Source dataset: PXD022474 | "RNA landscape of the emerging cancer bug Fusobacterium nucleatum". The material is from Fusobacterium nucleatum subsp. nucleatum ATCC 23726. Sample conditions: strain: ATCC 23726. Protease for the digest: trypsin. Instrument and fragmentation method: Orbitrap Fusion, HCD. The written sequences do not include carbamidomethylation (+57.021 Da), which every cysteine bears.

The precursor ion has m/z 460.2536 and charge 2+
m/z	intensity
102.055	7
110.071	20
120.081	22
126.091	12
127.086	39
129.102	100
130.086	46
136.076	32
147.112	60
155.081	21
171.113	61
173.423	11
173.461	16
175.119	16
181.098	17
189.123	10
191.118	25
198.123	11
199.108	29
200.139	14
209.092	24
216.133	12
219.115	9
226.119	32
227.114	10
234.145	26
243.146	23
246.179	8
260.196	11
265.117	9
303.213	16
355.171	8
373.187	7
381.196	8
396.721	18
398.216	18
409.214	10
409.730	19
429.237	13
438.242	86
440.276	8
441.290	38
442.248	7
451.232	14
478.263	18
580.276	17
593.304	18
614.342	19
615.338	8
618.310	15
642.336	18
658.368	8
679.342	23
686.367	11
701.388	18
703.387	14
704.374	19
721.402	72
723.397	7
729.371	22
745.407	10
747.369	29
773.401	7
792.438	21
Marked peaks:
y1: 147.112
y2: 234.145
y4: 478.263
y6: 721.402
y7: 792.438
y7(2+): 396.721
b2: 199.108
b4: 442.248
b6: 686.367
b7: 773.401
y1-H2O: 129.102
y1-NH3: 130.086
y2-H2O: 216.133
y6-H2O: 703.387
y6-NH3: 704.374
b2-H2O: 181.098
a2: 171.113
a6: 658.368
imm F: 120.081
Call: [Delta:H(2)C(2)]-TASRPFSK
Certainty: 85%
Matched intensity: 41%
Backbone bonds with an ion: 5 of 7
Residues the ladder does not order: S3-R4, P5-F6